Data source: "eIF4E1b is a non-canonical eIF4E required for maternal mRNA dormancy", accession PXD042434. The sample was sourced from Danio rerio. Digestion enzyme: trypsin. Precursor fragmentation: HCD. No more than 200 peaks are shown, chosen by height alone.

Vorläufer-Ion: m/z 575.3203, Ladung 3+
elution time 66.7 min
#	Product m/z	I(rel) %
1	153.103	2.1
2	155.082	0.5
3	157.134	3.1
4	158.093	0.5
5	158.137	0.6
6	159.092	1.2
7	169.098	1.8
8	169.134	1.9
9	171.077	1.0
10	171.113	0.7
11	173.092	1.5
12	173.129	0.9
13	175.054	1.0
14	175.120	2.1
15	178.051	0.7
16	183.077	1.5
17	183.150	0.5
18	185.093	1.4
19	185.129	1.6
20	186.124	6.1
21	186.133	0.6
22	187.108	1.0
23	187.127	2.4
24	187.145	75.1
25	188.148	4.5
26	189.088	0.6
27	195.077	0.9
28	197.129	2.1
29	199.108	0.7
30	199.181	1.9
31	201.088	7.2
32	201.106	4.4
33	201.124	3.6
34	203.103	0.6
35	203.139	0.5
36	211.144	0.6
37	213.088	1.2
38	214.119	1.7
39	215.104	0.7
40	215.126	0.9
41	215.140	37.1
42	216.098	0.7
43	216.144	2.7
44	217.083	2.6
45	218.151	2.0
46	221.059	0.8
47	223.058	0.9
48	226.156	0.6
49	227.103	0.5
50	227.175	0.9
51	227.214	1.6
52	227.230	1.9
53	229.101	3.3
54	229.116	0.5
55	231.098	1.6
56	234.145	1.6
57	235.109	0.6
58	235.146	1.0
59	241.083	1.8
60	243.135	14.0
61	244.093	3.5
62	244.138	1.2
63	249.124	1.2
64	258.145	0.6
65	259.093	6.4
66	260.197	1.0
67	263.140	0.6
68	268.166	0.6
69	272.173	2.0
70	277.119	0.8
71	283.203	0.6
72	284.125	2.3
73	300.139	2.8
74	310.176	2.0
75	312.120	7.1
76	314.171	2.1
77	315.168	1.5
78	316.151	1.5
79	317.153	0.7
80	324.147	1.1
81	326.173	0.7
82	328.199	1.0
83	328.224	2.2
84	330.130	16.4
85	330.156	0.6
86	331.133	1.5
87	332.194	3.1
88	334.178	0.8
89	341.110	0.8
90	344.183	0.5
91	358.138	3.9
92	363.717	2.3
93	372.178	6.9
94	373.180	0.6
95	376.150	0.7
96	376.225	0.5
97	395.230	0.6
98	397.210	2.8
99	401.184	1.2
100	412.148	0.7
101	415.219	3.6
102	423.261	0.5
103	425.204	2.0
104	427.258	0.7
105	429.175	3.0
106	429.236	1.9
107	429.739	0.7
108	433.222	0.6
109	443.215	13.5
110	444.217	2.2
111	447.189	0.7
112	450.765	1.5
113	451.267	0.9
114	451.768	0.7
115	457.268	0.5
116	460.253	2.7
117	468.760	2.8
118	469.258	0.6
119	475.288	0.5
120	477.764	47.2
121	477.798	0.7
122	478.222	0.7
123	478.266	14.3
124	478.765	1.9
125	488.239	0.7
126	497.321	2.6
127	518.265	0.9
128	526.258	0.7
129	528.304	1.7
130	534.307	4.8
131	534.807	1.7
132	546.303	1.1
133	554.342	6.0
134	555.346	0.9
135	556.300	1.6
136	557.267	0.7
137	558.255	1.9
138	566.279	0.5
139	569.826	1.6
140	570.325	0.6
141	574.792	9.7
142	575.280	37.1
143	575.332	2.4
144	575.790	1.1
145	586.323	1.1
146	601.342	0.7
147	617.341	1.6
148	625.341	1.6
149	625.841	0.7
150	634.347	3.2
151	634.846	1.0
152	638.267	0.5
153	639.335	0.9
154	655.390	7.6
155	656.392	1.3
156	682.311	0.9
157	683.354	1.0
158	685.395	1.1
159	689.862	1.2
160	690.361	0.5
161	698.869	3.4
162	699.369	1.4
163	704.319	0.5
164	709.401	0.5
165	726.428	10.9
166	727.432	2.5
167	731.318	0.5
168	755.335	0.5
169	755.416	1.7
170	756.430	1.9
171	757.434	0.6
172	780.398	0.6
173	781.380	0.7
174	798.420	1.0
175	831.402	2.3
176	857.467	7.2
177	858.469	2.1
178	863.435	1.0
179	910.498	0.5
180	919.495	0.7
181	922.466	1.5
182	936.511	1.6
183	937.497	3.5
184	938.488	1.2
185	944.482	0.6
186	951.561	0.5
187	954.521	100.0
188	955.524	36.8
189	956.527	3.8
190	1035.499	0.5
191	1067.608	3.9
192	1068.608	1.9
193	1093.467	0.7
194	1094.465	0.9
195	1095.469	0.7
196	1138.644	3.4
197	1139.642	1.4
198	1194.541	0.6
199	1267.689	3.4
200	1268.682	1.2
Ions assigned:
mz,ion
155.082,internal-GP
157.134,internal-AI-28
158.093,y1-17
158.137,internal-AI-28 iso1
173.092,internal-AT
175.120,y1
183.077,internal-EA-18
183.150,internal-IP-28
185.129,internal-AI
187.145,a2
188.148,a2 iso1
197.129,b2-18
199.181,internal-II-28
201.088,internal-EA
201.106,internal-PM-28
211.144,internal-IP
215.140,b2
216.144,b2 iso1
226.156,internal-PK
227.175,internal-II
229.101,internal-PM
231.098,internal-EE-28
241.083,internal-EE-18
243.135,internal-IE
244.138,internal-IE iso1
259.093,internal-EE
272.173,y2
300.139,internal-PMA
312.120,internal-EEA-18
314.171,internal-EAI
328.199,y6^2
328.224,b3
330.130,internal-EEA
331.133,internal-EEA iso1
363.717,y7^2
372.178,internal-IEE
373.180,internal-IEE iso1
401.184,internal-PMAT
429.236,y8^2
429.739,y8^2 iso1
443.215,internal-IEEA
444.217,internal-IEEA iso1
457.268,b4
468.760,y9-18^2
469.258,y9-18^2 iso1
477.764,y9^2
478.266,y9^2 iso1
478.765,y9^2 iso2
497.321,y4
534.307,y10^2
534.807,y10^2 iso1
554.342,y5
555.346,y5 iso1
569.826,y11^2
570.325,y11^2 iso1
625.341,y12-18^2
625.841,y12-18^2 iso1
634.347,y12^2
634.846,y12^2 iso1
639.335,b6-18
655.390,y6
656.392,y6 iso1
689.862,y13-18^2
690.361,y13-18^2 iso1
698.869,y13^2
699.369,y13^2 iso1
709.401,y7-17
726.428,y7
727.432,y7 iso1
755.416,y14^2
857.467,y8
858.469,y8 iso1
936.511,y9-18
937.497,y9-17
954.521,y9
955.524,y9 iso1
956.527,y9 iso2
1067.608,y10
1068.608,y10 iso1
1138.644,y11
1139.642,y11 iso1
1267.689,y12
1268.682,y12 iso1
What it could be:
  TIIEEAIPMATGPKPR - 99%
Modified residues: none
Elemental formula: C76H130N20O23S
Matched intensity: 74%
Order not shown by the fragments: T1-I2, P13-K14